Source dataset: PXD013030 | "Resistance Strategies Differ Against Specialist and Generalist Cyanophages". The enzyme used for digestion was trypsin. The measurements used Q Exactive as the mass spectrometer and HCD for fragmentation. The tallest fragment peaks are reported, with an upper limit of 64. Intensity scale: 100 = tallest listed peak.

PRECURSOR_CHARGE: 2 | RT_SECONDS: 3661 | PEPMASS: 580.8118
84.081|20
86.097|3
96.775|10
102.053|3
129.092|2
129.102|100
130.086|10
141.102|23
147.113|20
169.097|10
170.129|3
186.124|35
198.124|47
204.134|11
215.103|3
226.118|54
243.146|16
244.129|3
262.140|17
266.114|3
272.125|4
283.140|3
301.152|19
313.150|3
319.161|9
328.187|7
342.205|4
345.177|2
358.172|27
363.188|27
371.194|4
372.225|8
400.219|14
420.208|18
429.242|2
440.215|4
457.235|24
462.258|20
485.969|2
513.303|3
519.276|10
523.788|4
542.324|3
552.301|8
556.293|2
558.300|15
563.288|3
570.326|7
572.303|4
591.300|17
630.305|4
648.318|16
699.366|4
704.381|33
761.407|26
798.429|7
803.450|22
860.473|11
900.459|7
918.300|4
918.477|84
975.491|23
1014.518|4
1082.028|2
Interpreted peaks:
| m/z | ion |
|---|---|
| 147.113 | y1 +K |
| 262.140 | y2 +D |
| 363.188 | y3 +T |
| 462.258 | y4 +V |
| 591.300 | y5 +E |
| 704.381 | y6 +I |
| 803.450 | y7 +V |
| 918.477 | y8 +D |
| 523.788 | y9²⁺ +K |
| 243.146 | b2 +[Carbamidomethyl]-GK |
| 358.172 | b3 +D |
| 457.235 | b4 +V |
| 570.326 | b5 +I |
| 699.366 | b6 +E |
| 798.429 | b7 +V |
| 1014.518 | b9 +TD |
| 129.102 | y1-H2O |
| 130.086 | y1-NH3 |
| 244.129 | y2-H2O |
| 345.177 | y3-H2O |
| 900.459 | y8-H2O |
| 226.118 | b2-NH3 |
| 440.215 | b4-NH3 |
| 429.242 | a4 |
| 572.303 | prec-NH3²⁺ |
| 215.103 | internal DV |
| 328.187 | internal DVI |
| 342.205 | internal VIE |
| 84.081 | K-NH3 immonium |
| 86.097 | L/I immonium |
Peptide call: [Carbamidomethyl]-GKDVIEVTDK (30%); else GKDVIE[Carbamidomethyl]VTDK (20%); else GK[Carbamidomethyl]DVIEVTDK (20%); else something else (30%)
Localization is not certain.
Neutral mass: 1159.609 Da